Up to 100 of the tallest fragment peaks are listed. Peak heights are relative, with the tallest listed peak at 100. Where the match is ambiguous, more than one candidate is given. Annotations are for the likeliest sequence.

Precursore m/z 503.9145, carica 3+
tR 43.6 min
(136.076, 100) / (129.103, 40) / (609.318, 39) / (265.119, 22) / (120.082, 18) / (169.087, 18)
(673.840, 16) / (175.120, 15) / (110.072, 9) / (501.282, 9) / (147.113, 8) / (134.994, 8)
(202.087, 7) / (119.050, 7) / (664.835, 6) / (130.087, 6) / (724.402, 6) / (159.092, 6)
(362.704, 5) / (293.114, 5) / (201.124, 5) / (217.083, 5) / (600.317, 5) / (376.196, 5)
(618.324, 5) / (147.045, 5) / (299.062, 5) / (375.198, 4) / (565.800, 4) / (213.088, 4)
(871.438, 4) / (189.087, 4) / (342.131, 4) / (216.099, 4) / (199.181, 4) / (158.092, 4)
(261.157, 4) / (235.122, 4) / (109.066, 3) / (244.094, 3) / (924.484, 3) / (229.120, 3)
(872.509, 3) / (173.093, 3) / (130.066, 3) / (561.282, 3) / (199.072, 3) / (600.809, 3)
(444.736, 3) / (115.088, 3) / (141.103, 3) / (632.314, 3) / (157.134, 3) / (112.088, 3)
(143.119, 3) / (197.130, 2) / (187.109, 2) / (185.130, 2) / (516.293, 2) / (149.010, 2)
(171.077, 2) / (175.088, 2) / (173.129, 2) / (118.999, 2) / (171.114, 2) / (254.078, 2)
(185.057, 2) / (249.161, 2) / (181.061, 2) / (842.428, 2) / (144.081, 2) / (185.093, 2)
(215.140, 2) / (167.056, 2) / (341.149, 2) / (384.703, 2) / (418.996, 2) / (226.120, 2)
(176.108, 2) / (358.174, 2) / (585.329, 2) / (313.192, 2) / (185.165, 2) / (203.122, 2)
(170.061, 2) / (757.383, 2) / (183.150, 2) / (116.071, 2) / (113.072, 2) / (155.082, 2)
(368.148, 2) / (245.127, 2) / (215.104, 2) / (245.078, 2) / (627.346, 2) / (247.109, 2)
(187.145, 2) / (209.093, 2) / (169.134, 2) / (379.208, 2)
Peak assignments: 112.088 (immonium R-NH3), 136.076 (immonium Y), 158.092 (y1-NH3), 175.120 (y1), 189.087 (int. ES-CO), 199.072 (int. ES-H2O), 216.099 (int. EN-CO), 217.083 (int. ES), 244.094 (int. EN), 245.127 (y2-NH3), 265.119 (a2), 293.114 (b2), 376.196 (y3), 444.736 (y7²⁺), 501.282 (y8²⁺), 565.800 (y9²⁺), 600.317 (y5-H2O), 600.809 (y10-NH3²⁺), 609.318 (y10²⁺), 618.324 (y5), 664.835 (y11-H2O²⁺), 673.840 (y11²⁺), 871.438 (y7-NH3)
Best candidate: YESELNRLENSR, 90%
Theoretical neutral mass: 1508.7219 Da | Precursor error: -0.2 ppm | Intensity explained: 48% | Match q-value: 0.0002 | Protein: Flagellar motor rotation protein MotB (motB, Q1PWX8) | Position in protein: 60-71 | Taxon: Kuenenia stuttgartiensis | Measured neutral mass: 1508.722 Da

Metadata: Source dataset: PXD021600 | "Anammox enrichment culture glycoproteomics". Organisms in this study: Candidatus Kuenenia stuttgartensis and Candidatus Brocadia sapporoensis. Sample conditions: material: enrichment culture biomass. Digestion of the proteins employed trypsin. Mass spectrometer: Q Exactive. Fragmentation method: HCD.